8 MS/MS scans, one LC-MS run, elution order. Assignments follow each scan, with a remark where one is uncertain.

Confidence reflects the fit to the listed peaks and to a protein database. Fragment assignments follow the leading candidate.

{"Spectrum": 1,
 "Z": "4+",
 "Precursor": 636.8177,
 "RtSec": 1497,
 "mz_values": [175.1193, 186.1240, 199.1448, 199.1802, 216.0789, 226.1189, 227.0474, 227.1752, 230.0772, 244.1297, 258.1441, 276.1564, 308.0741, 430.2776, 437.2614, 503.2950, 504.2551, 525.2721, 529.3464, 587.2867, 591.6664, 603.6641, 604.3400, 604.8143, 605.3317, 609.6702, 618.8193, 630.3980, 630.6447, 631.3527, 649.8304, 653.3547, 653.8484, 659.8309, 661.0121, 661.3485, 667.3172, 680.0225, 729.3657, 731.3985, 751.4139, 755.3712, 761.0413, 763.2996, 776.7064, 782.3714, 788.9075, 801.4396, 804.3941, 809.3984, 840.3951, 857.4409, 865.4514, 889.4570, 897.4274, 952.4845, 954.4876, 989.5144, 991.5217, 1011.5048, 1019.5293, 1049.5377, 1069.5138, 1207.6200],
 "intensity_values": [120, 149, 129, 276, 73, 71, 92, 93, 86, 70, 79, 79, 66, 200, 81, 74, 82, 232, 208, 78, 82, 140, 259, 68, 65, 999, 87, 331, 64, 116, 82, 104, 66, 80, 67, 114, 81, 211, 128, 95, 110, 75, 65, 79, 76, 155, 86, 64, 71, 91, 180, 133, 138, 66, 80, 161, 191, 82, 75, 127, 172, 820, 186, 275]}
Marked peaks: 175.1193 -> y1; 199.1448 -> b2; 503.2950 -> y4; 525.2721 -> y9 2+; 604.3400 -> y5; 653.3547 -> y12 2+; 661.0121 -> y19 3+; 661.3485 -> y19 3+ iso1; 680.0225 -> y20 3+; 731.3985 -> y14 2+; 751.4139 -> y6; 782.3714 -> y22 3+; 788.9075 -> y15 2+; 857.4409 -> y16 2+; 865.4514 -> y7; 952.4845 -> y8; 1019.5293 -> y20 2+; 1049.5377 -> y9
Ranking:
  VVC(cam)M(ox)GPGLHDGVAGKPSNFTINTR isolated at M+1 (confidence 90%)
  VVC(cam)MGP(ox)GLHDGVAGKPSNFTINTR isolated at M+1 (confidence 10%)
Theoretical neutral mass: 2542.2421 Da
Bond coverage: 14 of 23

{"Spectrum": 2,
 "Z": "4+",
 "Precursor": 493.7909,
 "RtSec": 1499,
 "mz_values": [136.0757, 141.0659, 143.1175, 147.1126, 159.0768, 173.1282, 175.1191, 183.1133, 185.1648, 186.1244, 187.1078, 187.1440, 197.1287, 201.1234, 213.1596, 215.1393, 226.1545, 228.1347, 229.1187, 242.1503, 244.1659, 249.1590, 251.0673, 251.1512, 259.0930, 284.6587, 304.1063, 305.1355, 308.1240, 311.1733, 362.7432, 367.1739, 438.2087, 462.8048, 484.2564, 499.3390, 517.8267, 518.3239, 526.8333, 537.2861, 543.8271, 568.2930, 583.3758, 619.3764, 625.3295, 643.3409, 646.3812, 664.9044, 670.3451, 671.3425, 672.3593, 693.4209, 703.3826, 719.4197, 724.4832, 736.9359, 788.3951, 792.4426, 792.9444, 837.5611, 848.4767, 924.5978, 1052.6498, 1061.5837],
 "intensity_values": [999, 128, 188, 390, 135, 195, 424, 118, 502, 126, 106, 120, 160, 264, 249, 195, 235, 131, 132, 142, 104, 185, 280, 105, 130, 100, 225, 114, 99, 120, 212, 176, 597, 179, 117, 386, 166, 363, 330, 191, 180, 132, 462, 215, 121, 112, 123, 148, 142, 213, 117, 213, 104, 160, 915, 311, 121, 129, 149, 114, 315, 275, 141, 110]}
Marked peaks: 136.0757 -> immonium Y; 141.0659 -> internal GT-H2O; 159.0768 -> internal GT; 173.1282 -> internal SL-CO; 175.1191 -> y1; 183.1133 -> internal SL-H2O; 185.1648 -> a2; 197.1287 -> internal PV; 201.1234 -> internal SL; 213.1596 -> b2; 226.1545 -> internal PK; 242.1503 -> internal IQ; 308.1240 -> internal SGY; 362.7432 -> y6 2+; 462.8048 -> y8 2+; 499.3390 -> y4; 517.8267 -> y9-H2O 2+; 518.3239 -> y9-NH3 2+; 526.8333 -> y9 2+; 583.3758 -> y10 2+; 625.3295 -> b7-H2O; 643.3409 -> b7; 664.9044 -> y11 2+; 693.4209 -> y12 2+; 724.4832 -> y6; 736.9359 -> y13 2+; 788.3951 -> b8-H2O; 792.4426 -> y14-NH3 2+; 792.9444 -> y14-NH3 2+ iso1; 837.5611 -> y7; 924.5978 -> y8; 1052.6498 -> y9
Ranking:
  IVGTQSGYIQSLPKPVKR isolated at M+1 (confidence 99%)
Theoretical neutral mass: 1970.1313 Da
Bond coverage: 11 of 17

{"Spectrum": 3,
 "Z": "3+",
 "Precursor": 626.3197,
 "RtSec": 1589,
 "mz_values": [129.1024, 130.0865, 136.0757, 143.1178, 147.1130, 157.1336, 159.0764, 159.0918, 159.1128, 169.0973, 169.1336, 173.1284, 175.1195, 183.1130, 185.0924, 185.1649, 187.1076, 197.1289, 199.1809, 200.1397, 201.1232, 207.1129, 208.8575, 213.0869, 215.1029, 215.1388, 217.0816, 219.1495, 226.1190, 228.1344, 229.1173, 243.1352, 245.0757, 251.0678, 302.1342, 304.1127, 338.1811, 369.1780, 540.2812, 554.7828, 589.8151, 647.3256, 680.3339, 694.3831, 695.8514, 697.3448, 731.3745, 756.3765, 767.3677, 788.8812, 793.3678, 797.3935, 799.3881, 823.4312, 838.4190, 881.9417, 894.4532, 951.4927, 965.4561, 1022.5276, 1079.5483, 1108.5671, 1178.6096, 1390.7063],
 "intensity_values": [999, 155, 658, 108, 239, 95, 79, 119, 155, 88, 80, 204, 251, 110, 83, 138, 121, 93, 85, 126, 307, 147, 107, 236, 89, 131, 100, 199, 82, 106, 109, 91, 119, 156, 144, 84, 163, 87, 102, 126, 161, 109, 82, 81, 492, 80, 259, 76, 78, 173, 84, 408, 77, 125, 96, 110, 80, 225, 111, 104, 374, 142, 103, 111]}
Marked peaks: 136.0757 -> immonium Y; 159.1128 -> internal SV-CO; 169.0973 -> internal AP; 173.1284 -> a2; 175.1195 -> y1; 183.1130 -> b2-H2O; 185.0924 -> internal PD-CO; 187.1076 -> internal SV; 201.1232 -> b2; 213.0869 -> internal PD; 215.1029 -> internal VD; 228.1344 -> internal VGA; 229.1173 -> internal VE; 302.1342 -> internal SVD; 338.1811 -> y2; 369.1780 -> internal PDVG; 540.2812 -> y10 2+; 589.8151 -> y11 2+; 647.3256 -> y12 2+; 680.3339 -> b7-H2O; 694.3831 -> y5; 695.8514 -> y13 2+; 731.3745 -> y14 2+; 788.8812 -> y15 2+; 797.3935 -> b8; 823.4312 -> y6; 838.4190 -> y16 2+; 881.9417 -> y17 2+; 894.4532 -> y7; 951.4927 -> y8; 1022.5276 -> y9; 1079.5483 -> y10; 1178.6096 -> y11; 1390.7063 -> y13
Ranking:
  ISVDAPDVGAGAEKVEYR isolated at M+1 (confidence 99%)
Theoretical neutral mass: 1874.9374 Da
Bond coverage: 15 of 17

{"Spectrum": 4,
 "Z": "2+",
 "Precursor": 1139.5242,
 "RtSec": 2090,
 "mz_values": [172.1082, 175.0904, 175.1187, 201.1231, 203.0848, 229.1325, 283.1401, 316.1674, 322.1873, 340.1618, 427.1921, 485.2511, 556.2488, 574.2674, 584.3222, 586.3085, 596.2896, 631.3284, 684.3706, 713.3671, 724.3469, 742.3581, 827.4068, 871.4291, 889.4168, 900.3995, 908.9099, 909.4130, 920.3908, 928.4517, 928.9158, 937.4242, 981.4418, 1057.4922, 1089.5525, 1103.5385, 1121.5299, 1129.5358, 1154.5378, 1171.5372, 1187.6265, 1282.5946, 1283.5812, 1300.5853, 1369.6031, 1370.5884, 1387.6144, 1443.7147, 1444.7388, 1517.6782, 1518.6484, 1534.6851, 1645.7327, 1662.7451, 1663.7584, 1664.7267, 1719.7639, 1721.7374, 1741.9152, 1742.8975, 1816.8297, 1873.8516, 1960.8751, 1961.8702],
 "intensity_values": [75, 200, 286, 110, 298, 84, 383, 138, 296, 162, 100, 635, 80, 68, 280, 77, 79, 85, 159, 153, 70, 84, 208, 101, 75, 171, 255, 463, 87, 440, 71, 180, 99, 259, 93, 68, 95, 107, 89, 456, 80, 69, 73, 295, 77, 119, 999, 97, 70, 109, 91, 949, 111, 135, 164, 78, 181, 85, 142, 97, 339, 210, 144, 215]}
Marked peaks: 175.0904 -> a2; 175.1187 -> y1; 201.1231 -> internal LS; 203.0848 -> b2; 283.1401 -> internal PGQ; 316.1674 -> b3; 322.1873 -> y2; 340.1618 -> internal GPGQ; 485.2511 -> y3; 584.3222 -> y4; 596.2896 -> b7-H2O; 713.3671 -> y5; 724.3469 -> b8-H2O; 742.3581 -> b8; 827.4068 -> y6; 889.4168 -> b9; 900.3995 -> y15-NH3 2+; 908.9099 -> y15 2+; 909.4130 -> y15 2+ iso1; 928.4517 -> y7; 928.9158 -> y16-NH3 2+; 937.4242 -> y16 2+; 1057.4922 -> y8; 1171.5372 -> y9; 1300.5853 -> y10; 1369.6031 -> y11-H2O; 1370.5884 -> y11-NH3; 1387.6144 -> y11; 1517.6782 -> y12-NH3; 1534.6851 -> y12; 1645.7327 -> y13-NH3; 1662.7451 -> y13; 1663.7584 -> y13 iso1; 1719.7639 -> y14; 1816.8297 -> y15; 1873.8516 -> y16; 1960.8751 -> y17; 1961.8702 -> y17 iso1
Ranking:
  AMLSGPGQFSENETNEVYFR isolated at M+2 (confidence 99%)
Theoretical neutral mass: 2275.0215 Da
Bond coverage: 18 of 19

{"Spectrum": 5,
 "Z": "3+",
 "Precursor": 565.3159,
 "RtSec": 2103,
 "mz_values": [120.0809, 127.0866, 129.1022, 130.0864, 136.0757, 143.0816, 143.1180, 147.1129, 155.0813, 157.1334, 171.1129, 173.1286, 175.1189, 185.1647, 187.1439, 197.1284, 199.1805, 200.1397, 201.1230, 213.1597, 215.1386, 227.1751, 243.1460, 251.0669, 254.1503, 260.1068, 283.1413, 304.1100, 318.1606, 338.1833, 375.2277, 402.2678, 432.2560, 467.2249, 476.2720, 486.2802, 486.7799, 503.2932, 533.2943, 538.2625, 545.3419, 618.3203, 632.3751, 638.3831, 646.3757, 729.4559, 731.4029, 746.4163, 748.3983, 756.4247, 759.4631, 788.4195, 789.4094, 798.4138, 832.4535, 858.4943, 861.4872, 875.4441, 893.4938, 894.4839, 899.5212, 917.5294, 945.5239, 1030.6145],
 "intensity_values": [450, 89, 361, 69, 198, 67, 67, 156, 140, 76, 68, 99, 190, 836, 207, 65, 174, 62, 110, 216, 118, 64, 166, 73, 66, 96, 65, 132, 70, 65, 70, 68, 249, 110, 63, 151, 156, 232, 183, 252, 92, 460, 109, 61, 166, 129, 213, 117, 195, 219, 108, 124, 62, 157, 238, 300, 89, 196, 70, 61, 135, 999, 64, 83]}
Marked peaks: 173.1286 -> a2; 175.1189 -> y1; 201.1230 -> b2; 243.1460 -> y4-H2O 2+; 318.1606 -> b6 2+; 338.1833 -> b3; 467.2249 -> b4; 503.2932 -> y4; 538.2625 -> b5; 618.3203 -> y5; 731.4029 -> y6; 748.3983 -> b7; 832.4535 -> y7; 861.4872 -> b8
Ranking:
  SIHEAPLLTLDTNLR isolated at M+1 (confidence 99%)
Theoretical neutral mass: 1691.9206 Da
Bond coverage: 11 of 14

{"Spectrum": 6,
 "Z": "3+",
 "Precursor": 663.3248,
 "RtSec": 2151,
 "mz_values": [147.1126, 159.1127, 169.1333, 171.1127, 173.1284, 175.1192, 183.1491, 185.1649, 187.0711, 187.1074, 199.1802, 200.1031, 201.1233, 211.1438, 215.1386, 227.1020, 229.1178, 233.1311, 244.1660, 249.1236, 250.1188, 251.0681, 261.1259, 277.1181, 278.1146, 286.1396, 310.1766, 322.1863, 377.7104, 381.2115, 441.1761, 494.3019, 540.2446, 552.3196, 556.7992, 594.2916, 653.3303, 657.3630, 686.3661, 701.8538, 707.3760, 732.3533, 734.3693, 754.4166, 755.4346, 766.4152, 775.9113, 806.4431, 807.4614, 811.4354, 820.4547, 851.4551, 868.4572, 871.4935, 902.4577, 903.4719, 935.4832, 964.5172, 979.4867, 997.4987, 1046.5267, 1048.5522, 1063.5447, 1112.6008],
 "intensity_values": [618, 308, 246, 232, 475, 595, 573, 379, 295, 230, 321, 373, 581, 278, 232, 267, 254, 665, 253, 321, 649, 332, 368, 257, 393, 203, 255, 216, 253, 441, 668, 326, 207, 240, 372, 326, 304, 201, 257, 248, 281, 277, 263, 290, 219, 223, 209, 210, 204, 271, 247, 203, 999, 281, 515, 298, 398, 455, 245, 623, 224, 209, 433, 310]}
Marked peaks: 147.1126 -> y1; 250.1188 -> a2; 278.1146 -> b2; 286.1396 -> internal VEG; 310.1766 -> y2; 377.7104 -> y6 2+; 381.2115 -> y3; 441.1761 -> b3; 494.3019 -> y4; 540.2446 -> b4; 657.3630 -> y5; 754.4166 -> y6; 811.4354 -> y7; 868.4572 -> y8; 979.4867 -> y9-H2O; 997.4987 -> y9
Ranking:
  NYYVTYSVEGGPYLAYK isolated at M+1 (confidence 99%)
Theoretical neutral mass: 1985.9411 Da
Bond coverage: 12 of 16

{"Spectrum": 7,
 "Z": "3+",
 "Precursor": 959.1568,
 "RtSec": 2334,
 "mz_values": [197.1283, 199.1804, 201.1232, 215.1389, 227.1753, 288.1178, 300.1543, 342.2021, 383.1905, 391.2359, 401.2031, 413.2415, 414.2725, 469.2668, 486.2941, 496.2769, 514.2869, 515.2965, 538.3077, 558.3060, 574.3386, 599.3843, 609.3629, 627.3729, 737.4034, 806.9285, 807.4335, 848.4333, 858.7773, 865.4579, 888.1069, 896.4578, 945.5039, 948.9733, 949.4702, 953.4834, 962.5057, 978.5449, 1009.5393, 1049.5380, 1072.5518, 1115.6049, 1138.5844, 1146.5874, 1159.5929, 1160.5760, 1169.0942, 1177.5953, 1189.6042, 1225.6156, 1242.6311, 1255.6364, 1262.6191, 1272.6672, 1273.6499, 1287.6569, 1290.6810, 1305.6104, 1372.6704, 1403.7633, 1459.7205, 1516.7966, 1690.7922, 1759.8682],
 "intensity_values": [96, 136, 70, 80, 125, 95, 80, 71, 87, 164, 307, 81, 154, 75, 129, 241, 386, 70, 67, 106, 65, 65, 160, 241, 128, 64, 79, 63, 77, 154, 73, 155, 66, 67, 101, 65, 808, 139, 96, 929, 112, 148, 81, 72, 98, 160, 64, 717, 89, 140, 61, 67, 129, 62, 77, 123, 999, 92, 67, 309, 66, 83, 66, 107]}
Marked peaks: 391.2359 -> y3; 538.3077 -> y4; 558.3060 -> y9 2+; 737.4034 -> y6; 806.9285 -> y14 2+; 807.4335 -> y14 2+ iso1; 848.4333 -> y7-NH3; 865.4579 -> y7; 948.9733 -> b18 2+; 949.4702 -> b18 2+ iso1; 978.5449 -> y8; 1072.5518 -> y18 2+; 1115.6049 -> y9; 1160.5760 -> b22-NH3 2+; 1169.0942 -> b22 2+; 1189.6042 -> y20 2+; 1242.6311 -> b23 2+; 1262.6191 -> b12; 1287.6569 -> y22 2+; 1759.8682 -> b17
Ranking:
  VGGSPVSFPYRDPTEAVHIQAQFPFK isolated at M+1 (confidence 90%)
Theoretical neutral mass: 2873.4501 Da
Bond coverage: 10 of 25

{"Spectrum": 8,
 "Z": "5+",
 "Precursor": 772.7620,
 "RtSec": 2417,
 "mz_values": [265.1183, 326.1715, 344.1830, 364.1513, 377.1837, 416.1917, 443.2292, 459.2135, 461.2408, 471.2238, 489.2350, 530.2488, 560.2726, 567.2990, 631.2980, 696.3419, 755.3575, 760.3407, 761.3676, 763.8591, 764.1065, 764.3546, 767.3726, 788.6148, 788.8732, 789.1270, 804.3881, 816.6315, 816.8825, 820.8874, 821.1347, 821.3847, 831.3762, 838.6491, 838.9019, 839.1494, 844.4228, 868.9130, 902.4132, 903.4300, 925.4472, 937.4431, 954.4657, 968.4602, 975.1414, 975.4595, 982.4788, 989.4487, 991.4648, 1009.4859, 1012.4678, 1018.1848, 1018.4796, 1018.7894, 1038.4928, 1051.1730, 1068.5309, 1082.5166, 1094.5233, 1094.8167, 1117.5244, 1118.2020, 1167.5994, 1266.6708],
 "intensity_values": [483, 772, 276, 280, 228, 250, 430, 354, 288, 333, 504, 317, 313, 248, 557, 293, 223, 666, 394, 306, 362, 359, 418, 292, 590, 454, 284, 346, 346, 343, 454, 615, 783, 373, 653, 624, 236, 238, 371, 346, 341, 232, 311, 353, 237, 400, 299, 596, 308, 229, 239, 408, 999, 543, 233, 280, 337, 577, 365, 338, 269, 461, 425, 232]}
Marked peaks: 326.1715 -> b3-H2O; 344.1830 -> b3; 364.1513 -> internal YAE; 416.1917 -> y7 2+; 459.2135 -> y3; 489.2350 -> b4-H2O; 530.2488 -> y4; 560.2726 -> b5-H2O; 567.2990 -> y5-CH4SO; 631.2980 -> y5; 696.3419 -> y6-CH4SO; 760.3407 -> y6; 763.8591 -> y14-H2O 2+; 764.3546 -> y14-NH3 2+; 831.3762 -> y7; 902.4132 -> y8; 925.4472 -> y9-CH4SO; 989.4487 -> y9; 1018.4796 -> b9-H2O; 1051.1730 -> y27 3+
Ranking:
  ELTYAEVETDEQLRELEHQVQEAQSAAETAHM(ox)R isolated at M+2 (confidence 50%)
  ELTYAEVETDEQLRELEHQVQ(deam)EAQSAAETAHM(ox)R isolated at M+1 (confidence 15%)
  ELTYAEVETDEQLRELEHQ(deam)VQEAQSAAETAHM(ox)R isolated at M+1 (confidence 10%)
  ELTYAEVETDEQ(deam)LRELEHQVQEAQSAAETAHM(ox)R isolated at M+1 (confidence 10%)

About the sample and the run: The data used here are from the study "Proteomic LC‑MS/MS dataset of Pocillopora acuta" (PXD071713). The sample comes from Pocillopora acuta. Pools of 10 larvae extracted with TFA and neutralised with Tris, reduced (TCEP), alkylated (chloroacetamide), trypsin-digested and C18-desalted. NanoLC on CSH C18 with a 45 min gradient, Q Exactive HF, positive ESI, Top20 DDA. The sample: material: whole larvae (pool of 10); time: planula larva. Protein digestion was performed with trypsin. These are HCD spectra acquired on Q Exactive HF.